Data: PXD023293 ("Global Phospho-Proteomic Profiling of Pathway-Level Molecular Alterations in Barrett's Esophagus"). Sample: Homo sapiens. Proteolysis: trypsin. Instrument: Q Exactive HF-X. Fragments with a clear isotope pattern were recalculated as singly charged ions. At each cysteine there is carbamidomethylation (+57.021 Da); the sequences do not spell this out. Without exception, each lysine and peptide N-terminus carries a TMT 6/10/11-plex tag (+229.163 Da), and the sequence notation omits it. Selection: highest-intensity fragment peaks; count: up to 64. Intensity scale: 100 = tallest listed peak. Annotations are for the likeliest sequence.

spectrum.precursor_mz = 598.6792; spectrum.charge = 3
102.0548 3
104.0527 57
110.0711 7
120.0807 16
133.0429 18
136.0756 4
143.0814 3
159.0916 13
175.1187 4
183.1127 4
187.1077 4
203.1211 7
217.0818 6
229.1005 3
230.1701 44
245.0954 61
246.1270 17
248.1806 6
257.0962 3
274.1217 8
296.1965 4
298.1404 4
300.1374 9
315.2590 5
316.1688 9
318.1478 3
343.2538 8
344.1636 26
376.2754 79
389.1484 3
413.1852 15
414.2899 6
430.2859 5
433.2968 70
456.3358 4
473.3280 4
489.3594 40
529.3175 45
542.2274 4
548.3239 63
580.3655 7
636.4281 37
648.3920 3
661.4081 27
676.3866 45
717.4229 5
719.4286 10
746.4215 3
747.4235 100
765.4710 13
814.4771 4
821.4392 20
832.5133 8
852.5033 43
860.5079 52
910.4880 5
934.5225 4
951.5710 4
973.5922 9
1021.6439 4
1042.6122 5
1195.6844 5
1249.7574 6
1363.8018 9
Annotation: 376.2754 (y1); 433.2968 (y2); 548.3239 (y3); 661.4081 (y4); 821.4392 (y5); 934.5225 (y6); 343.2538 (b1); 414.2899 (b2); 529.3175 (b3); 676.3866 (b4); 747.4235 (b5); 860.5079 (b6); 973.5922 (b7); 315.2590 (a1); 648.3920 (a4); 719.4286 (a5); 832.5133 (a6); 246.1270 (int LC-CO); 274.1217 (int LC); 389.1484 (int CLD); 120.0807 (imm(F)); 133.0429 (imm(C(cam))); 230.1701 (tag ion)
Sequence: LADFALLCLDGK (confidence 0.99)
Modified residues: only the fixed ones
Chemical formula: C76[13C]8H138N16[15N]2O22S
Precursor error: -0.3 ppm
Explained intensity: 59%
Backbone bonds with an ion: 11 of 11
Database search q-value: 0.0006
From protein: Lactotransferrin (LTF, P02788)
Protein's organism: Homo sapiens
Observed mass: 1793.016 Da